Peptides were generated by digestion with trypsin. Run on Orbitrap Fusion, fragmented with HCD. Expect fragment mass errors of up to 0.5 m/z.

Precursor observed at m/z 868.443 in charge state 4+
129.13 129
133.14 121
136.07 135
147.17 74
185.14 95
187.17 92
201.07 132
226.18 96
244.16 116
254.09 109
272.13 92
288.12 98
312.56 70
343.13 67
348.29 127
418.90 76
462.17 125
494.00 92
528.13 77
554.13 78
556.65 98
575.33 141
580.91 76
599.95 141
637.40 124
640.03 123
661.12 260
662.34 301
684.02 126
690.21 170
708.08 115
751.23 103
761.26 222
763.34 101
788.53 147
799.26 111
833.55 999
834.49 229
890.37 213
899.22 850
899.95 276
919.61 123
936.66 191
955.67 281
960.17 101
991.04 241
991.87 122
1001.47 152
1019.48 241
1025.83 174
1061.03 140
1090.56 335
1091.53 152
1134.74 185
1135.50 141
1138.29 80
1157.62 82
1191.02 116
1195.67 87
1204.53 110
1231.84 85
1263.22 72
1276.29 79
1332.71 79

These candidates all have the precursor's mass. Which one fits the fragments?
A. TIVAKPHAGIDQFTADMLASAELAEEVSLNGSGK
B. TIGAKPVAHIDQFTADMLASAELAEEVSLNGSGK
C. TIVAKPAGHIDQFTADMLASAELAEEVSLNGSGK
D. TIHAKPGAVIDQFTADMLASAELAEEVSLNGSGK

B, namely TIGAKPVAHIDQFTADMLASAELAEEVSLNGSGK.

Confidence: 99%
Fragment matches: [(129.13, "y1-H2O"), (147.17, "y1"), (187.17, "a2"), (244.16, "a3"), (254.09, "b3-H2O"), (272.13, "b3"), (288.12, "y6++"), (343.13, "b4"), (348.29, "y4"), (462.17, "y5"), (575.33, "y6"), (599.95, "b17+++"), (662.34, "y7"), (690.21, "b20+++ or b13++"), (761.26, "y8"), (833.55, "b16++"), (890.37, "y9"), (899.22, "b17++"), (955.67, "b18++"), (991.04, "b19++"), (1001.47, "y10-H2O"), (1019.48, "y10"), (1061.03, "b21-H2O++ or b31+++"), (1090.56, "y11"), (1091.53, "y11 M+1"), (1134.74, "b22++"), (1191.02, "b23++"), (1332.71, "y13")]